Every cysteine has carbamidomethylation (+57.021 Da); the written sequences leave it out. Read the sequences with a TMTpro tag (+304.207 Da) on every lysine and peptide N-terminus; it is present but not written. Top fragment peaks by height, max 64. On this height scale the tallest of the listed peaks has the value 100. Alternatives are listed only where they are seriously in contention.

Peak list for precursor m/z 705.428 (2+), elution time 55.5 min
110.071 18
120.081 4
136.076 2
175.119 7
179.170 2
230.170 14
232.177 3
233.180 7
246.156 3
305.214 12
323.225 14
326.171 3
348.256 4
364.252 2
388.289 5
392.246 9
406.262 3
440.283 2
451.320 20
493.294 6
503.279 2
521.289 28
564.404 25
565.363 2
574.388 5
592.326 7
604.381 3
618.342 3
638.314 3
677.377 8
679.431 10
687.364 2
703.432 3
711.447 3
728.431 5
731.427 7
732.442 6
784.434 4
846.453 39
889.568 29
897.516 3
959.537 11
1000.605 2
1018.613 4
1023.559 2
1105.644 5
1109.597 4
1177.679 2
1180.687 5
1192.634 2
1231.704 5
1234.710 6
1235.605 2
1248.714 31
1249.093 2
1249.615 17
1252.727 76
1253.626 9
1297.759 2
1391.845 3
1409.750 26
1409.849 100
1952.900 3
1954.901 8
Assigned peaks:
* 305.214 = cleaved tag
* 326.171 = int PLD
* 364.252 = a1+
* 392.246 = b1+
* 451.320 = y1+
* 493.294 = a2+
* 503.279 = b2-H2O+
* 521.289 = b2+
* 564.404 = y2+
* 618.342 = b3+
* 679.431 = y3+
* 703.432 = a4+
* 731.427 = b4+
* 846.453 = b5+
* 889.568 = y5+
* 959.537 = b6+
* 1000.605 = y6-H2O+
* 1018.613 = y6+
* 1409.849 = prec+
Leading candidate: SEPLDIK
Confidence in the match: firm
Mods: only the fixed ones | Elemental formula: C51[13C]14H110N10[15N]4O19 | Calculated monoisotopic mass: 1408.8423 Da | Share of listed intensity explained: 47% | Backbone bonds with an ion: 6 of 6 | Taxon: Rattus norvegicus

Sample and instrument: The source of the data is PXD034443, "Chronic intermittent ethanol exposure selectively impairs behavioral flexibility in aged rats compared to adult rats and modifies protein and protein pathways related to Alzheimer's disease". Taxon: Rattus norvegicus. Recorded for this sample: material: hippocampus; time: aged (70 weeks old at start); tmt mix: ethanol gavage and water gavage rats; fraction: 22. The peptides come from proteins digested with trypsin. Spectra from Q Exactive HF.